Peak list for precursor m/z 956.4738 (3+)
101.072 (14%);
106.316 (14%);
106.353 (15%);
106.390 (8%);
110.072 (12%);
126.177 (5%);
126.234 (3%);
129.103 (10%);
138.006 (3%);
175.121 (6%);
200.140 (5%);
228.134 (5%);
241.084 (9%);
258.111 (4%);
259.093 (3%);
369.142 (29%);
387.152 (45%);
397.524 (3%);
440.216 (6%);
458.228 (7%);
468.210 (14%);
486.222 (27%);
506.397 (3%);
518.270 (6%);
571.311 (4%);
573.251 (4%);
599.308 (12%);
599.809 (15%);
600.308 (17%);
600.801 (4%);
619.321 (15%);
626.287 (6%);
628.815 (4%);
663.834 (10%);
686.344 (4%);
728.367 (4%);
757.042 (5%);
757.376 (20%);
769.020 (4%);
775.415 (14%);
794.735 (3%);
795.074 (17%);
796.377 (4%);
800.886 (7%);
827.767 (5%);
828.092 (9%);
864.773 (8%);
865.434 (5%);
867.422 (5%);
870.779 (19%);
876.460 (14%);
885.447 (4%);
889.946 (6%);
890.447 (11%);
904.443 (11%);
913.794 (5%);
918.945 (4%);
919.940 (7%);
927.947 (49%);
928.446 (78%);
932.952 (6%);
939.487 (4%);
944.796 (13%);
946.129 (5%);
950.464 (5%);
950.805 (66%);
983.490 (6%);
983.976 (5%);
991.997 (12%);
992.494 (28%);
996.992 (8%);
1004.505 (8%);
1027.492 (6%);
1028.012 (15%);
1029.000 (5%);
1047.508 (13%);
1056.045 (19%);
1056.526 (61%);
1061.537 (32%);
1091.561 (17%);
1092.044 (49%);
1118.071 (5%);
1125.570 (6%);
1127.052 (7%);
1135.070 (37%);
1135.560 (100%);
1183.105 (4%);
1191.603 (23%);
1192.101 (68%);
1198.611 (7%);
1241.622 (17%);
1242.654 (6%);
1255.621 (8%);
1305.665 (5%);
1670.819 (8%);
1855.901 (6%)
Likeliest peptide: EEQVLSAGAKPSAGSEAGHGQTGVTGSQAR
Estimated confidence: very strong
Formula: C116H191N39O46; Precursor mass error: +6.6 ppm; Intensity explained: 54%; Bonds covered: 21 of 29; From protein: Ribonucleoside-diphosphate reductase (DEACI_0682, A0A8S0VVS0); Protein positions: 939-968; Taxon: Acididesulfobacillus acetoxydans; Neutral mass: 2866.400 Da
Peak identities: y1 at 175.121, y5 at 518.270, y6 at 619.321, y8 at 775.415, y9 at 876.460, y10 at 1004.505, y11 at 1061.537, y12 at 1198.611, y12^2+ at 599.809, y13 at 1255.621, y14^2+ at 663.834, y15^2+ at 728.367, y18 at 1670.819, y20^2+ at 927.947, y21^2+ at 991.997, y22^2+ at 1027.492, y24^2+ at 1091.561, y25^2+ at 1135.070, y26^2+ at 1191.603, b2 at 259.093, b3 at 387.152, b4 at 486.222, b5 at 599.308, b6 at 686.344, b7 at 757.376, b9 at 885.447, y20-H2O^2+ at 918.945, y21-NH3^2+ at 983.490, y23-NH3^2+ at 1047.508, y26-NH3^2+ at 1183.105, b2-H2O at 241.084, b3-H2O at 369.142, b4-H2O at 468.210, b8-H2O at 796.377, b9-H2O at 867.422, a4 at 458.228, a5 at 571.311, parent-H2O^3+ at 950.464, parent-NH3^3+ at 950.805, int. AK at 200.140, int. QV at 228.134, int. EQ at 258.111, immonium Q at 101.072, immonium H at 110.072, y12^2+ iso1 at 600.308, y20^2+ iso1 at 928.446, y21^2+ iso1 at 992.494

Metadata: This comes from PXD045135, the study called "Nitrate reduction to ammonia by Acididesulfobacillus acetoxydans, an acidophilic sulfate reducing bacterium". The sample was taken from Acididesulfobacillus acetoxydans. Conditions of this sample: strain: DSM 29876; material: cells; medium: anoxic basal medium with glycerol and yeast extract; time: mid-exponential phase; treatment: nitrate as electron acceptor (20 mM nitrate). Protease used: trypsin. Spectra were recorded on Orbitrap Exploris 480 using HCD fragmentation.